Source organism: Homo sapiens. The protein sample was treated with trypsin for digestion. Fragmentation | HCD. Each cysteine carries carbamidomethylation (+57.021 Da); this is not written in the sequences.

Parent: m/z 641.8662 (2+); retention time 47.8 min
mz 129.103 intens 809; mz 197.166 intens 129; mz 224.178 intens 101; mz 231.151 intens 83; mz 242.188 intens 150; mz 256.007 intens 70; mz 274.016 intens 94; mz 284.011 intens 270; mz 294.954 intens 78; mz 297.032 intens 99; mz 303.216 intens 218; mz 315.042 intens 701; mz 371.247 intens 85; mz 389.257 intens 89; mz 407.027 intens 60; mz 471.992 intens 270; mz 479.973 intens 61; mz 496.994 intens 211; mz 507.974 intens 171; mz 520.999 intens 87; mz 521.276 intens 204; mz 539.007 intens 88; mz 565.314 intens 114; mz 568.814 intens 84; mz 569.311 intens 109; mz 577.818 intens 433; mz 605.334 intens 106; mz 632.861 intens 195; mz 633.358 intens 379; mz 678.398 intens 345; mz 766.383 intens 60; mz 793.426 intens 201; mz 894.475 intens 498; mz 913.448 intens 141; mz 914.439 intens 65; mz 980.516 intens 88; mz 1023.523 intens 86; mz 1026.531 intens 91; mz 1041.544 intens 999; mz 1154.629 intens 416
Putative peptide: KLFTDLFDRK - 99%
PTMs: none
Formula: C60H95N15O16
Protein's organism: Homo sapiens
Precursor neutral mass: 1281.718 Da
Residues whose order the peaks leave open: F7-D8
Peak assignments: y1-H2O at 129.10, b2-H2O at 224.18, b2 at 242.19, y2 at 303.22, b3-H2O at 371.25, b3 at 389.26, y8²⁺ at 521.28, y4 at 565.31, b9²⁺ at 568.81, y9-NH3²⁺ at 569.31, y9²⁺ at 577.82, b5 at 605.33, parent-H2O²⁺ at 632.86, parent-NH3²⁺ at 633.36, y5 at 678.40, y6 at 793.43, y7 at 894.48, b8 at 980.52, y8 at 1041.54, y9 at 1154.63